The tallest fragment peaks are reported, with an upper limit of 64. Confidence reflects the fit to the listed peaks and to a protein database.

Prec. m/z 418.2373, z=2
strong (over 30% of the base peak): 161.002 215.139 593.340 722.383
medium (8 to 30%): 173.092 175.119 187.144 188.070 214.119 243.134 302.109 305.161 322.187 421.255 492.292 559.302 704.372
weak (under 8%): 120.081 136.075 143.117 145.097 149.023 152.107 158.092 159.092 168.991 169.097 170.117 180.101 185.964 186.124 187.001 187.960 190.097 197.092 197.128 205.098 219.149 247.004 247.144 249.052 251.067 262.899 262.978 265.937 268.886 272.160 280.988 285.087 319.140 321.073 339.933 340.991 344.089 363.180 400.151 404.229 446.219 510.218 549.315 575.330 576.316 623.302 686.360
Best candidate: LETAVFR
Confidence: very strong
PTMs: none | Theoretical neutral mass: 834.4600 Da | Matched intensity: 62% | Bonds covered: 6 of 6 | From protein: Fe2OG dioxygenase domain-containing protein (PTSG_06314, F2UCJ8) | Location: 440-446 | Organism: Salpingoeca rosetta | Neutral mass: 834.460 Da
Annotation: 593.340 [y5], 215.139 [a2], 722.383 [y6], 175.119 [y1], 305.161 [y2-17], 243.134 [b2], 492.292 [y4], 704.372 [y6-18], 322.187 [y2], 421.255 [y3], 173.092 [internal TA], 158.092 [y1-17], 272.160 [internal TAV], 120.081 [F immonium], 404.229 [y3-17], 145.097 [internal TA-28], 219.149 [internal VF-28], 247.144 [internal VF], 575.330 [y5-18], 576.316 [y5-17]

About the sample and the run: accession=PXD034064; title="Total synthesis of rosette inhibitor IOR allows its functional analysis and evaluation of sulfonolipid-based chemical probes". Enzyme: trypsin.